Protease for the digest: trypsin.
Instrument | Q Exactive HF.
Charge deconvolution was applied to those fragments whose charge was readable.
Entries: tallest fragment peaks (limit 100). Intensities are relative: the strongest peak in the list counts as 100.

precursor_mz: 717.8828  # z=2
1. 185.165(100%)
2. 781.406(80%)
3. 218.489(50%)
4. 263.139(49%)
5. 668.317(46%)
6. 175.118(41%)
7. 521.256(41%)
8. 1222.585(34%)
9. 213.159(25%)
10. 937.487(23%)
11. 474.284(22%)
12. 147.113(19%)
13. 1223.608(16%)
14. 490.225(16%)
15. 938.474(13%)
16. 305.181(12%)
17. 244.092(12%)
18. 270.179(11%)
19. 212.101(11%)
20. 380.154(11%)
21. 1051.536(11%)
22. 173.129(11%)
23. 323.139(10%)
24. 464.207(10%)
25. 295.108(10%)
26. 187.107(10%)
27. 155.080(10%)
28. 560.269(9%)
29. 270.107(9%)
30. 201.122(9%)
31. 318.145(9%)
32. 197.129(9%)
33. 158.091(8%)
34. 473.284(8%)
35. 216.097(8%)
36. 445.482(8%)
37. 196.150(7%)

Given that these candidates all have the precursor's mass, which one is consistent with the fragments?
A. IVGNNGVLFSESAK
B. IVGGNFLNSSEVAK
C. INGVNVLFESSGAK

A, peptide IVGNNGVLFSESAK.

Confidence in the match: high, 99%
Peak identities:
- y1, 147.113
- a2, 185.165
- y2-NH3, 201.122
- b2, 213.159
- b3, 270.179
- y3, 305.181
- y5, 521.256
- y6, 668.317
- y7, 781.406
- y9, 937.487
- y10, 1051.536
- y12, 1222.585